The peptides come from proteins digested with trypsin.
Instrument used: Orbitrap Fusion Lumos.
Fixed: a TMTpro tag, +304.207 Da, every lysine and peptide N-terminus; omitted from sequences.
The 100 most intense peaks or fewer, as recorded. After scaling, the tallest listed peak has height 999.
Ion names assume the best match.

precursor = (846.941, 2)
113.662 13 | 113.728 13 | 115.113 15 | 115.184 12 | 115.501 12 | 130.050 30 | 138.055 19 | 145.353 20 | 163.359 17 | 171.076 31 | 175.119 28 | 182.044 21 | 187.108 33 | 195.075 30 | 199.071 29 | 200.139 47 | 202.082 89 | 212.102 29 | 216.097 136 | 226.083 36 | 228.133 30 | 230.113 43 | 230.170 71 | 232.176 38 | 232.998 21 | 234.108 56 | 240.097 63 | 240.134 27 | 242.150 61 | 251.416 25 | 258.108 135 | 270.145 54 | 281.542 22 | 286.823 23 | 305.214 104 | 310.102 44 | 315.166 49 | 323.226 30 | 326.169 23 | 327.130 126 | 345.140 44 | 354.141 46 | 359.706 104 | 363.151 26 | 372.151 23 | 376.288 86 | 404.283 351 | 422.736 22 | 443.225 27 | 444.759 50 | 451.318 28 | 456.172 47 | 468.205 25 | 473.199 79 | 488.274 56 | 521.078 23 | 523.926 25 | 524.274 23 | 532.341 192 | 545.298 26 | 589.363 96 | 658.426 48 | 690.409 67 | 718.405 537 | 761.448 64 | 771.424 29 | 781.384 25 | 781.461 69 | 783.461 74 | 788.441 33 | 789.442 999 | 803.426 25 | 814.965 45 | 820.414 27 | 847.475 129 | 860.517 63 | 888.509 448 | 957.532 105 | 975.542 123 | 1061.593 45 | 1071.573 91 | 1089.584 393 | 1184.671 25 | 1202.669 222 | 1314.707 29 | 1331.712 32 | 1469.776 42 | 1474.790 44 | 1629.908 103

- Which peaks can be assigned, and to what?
  234.108 y2 +NT; 363.151 y3 +E; 404.283 b1 +V; 532.341 b2 +Q; 589.363 b3 +G; 718.405 b4 +E; 789.442 b5 +A; 888.509 b6 +V; 975.542 b7 +S; 1089.584 b8 +N; 1202.669 b9 +I; 216.097 y2-H2O; 345.140 y3-H2O; 473.199 y4-H2O; 957.532 b7-H2O; 1071.573 b8-H2O; 376.288 a1; 690.409 a4; 761.448 a5; 860.517 a6; 1061.593 a8; 187.108 VS internal; 200.139 NI-CO internal; 202.082 SN internal; 228.133 NI internal; 230.113 QE-CO internal; 240.097 QE-H2O internal; 242.150 IQ internal; 258.108 QE internal; 315.166 SNI internal; 354.141 QEN-H2O internal; 372.151 QEN internal; 443.225 SNIQ internal; 305.214 tag ion

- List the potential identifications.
  VQGEAVSNIQENT, confident

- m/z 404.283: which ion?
  m/z 404.283 is b1: the first residue (V), charge 1+.

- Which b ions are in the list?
  b1, b2, b3, b4, b5, b6, b7, b8 and b9.